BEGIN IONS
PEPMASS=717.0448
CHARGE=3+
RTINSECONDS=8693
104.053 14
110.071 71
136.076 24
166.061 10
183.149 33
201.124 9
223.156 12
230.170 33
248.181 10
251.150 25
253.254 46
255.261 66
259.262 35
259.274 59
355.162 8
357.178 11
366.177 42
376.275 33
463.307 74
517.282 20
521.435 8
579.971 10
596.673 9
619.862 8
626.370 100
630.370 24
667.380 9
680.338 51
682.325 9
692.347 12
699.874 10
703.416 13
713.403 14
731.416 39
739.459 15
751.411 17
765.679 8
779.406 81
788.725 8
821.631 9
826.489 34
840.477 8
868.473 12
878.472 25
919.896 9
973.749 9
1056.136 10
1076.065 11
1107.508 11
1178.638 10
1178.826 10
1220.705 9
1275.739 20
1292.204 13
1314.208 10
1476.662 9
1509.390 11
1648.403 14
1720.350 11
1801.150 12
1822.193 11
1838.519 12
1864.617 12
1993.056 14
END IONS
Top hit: LHDLSNVVANMESIYSK(+229.16) (near certain, 99%)
Modifications: a TMT 6/10/11-plex tag on K17 | Chemical formula: C91[13C]4H154N23[15N]O30S | Calculated mass: 2148.1088 Da | Error: +1.8 ppm | Bonds covered: 10 of 16 | Source protein: Angiotensin-converting enzyme (MGAL_10B020897, A0A8B6ENW7) | Taxon: Mytilus galloprovincialis
What each peak is:
- y1, 376.275
- y2, 463.307
- y3, 626.370
- y4, 739.459
- y5, 826.489
- b2, 251.150
- b3, 366.177
- b6, 680.338
- b7, 779.406
- b8, 878.472
- a2, 223.156
- a7, 751.411
- int LS, 201.124
- imm. M, 104.053
- imm. H, 110.071
- imm. Y, 136.076
- cleaved tag, 230.170

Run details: Derived from Mytilus galloprovincialis. Protease for the digest: trypsin. The measurements were made on LTQ Orbitrap Elite.